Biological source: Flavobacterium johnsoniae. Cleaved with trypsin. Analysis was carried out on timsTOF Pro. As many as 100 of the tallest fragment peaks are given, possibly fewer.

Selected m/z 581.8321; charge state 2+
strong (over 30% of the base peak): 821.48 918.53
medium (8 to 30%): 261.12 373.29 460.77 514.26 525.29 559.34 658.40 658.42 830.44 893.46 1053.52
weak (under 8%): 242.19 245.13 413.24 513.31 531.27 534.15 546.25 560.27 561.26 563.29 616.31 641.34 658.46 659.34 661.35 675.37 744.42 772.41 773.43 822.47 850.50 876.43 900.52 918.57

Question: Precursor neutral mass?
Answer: 1161.650 Da, i.e. (m/z − 1.00728) × 2.

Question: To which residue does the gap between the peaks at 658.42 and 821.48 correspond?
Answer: Difference 163.06, in line with tyrosine (Y) (residue mass 163.06).

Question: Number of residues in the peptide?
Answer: Residues: 10.

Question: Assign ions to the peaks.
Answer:
y3: 373.29
y5: 559.34
y6: 658.42
y7: 821.48
y8: 918.53
y9^2+: 525.29
b2: 245.13
y2-H2O: 242.19
y8-H2O: 900.52
int. ADLL: 413.24
int. PYVADL: 659.34

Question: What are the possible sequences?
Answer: LMPYVADLLK - confident, 99%

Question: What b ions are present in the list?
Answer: b2.

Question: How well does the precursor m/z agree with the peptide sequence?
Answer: The deviation from the calculated m/z of 581.8307 is +2.5 ppm.

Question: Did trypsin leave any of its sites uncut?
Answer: It has none.

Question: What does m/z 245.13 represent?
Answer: The peak at m/z 245.13 is assigned to b2, which represents the first 2 residues (LM), charge 1+.